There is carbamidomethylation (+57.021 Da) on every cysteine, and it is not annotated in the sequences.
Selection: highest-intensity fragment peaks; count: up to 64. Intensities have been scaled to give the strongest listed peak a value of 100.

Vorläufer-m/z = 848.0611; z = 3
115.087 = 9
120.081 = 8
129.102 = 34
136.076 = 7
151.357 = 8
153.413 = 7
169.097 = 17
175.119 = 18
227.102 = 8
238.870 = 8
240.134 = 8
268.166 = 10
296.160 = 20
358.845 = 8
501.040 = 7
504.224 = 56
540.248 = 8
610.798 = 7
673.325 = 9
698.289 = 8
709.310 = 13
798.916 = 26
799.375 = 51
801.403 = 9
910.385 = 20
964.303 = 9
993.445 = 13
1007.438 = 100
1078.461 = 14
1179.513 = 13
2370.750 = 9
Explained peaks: none
Ranking: no reliable match
Observed mass: 2541.161 Da

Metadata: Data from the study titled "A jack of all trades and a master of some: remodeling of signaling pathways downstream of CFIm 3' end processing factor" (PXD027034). Taxonomy: Homo sapiens. Experimental condition: material: cultured cells (cell line). The mass spectrometer used for acquisition was Q Exactive HF.